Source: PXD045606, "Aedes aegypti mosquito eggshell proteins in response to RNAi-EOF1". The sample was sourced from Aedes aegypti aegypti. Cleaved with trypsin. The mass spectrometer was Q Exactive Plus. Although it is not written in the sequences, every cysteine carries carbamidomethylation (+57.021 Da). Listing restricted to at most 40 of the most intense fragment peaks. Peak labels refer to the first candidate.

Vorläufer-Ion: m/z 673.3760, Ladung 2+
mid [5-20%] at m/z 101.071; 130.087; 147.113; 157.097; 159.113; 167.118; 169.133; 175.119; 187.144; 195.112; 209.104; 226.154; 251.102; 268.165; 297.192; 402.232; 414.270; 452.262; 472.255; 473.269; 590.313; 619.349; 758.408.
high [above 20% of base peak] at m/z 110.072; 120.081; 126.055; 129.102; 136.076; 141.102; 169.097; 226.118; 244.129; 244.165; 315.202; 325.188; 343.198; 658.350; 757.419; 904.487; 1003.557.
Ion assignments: [(147.113, "y1 +K"), (244.165, "y2 +P"), (315.202, "y3 +A"), (402.232, "y4 +S"), (473.269, "y5 +A"), (658.350, "y7 +GQ"), (757.419, "y8 +V"), (904.487, "y9 +F"), (1003.557, "y10 +V"), (157.097, "b2 +VG"), (244.129, "b3 +S"), (343.198, "b4 +V"), (130.087, "y1-17"), (226.154, "y2-18"), (297.192, "y3-18"), (226.118, "b3-18"), (325.188, "b4-18"), (129.102, "a2"), (141.102, "AP-28 internal"), (169.097, "AP internal"), (101.071, "imm. Q"), (120.081, "imm. F")]
Top hit: VGSVVFVGQASAPK
Conf.: 0.99
Modifications: none; Chemical formula: C61H100N16O18; Precursor mass error: -2.0 ppm; Share of listed intensity explained: 64%; Bonds covered: 11 of 13; From protein: Phosphate transporter (AaeL_AAEL007019, A0A1S4FF92); Species: Aedes aegypti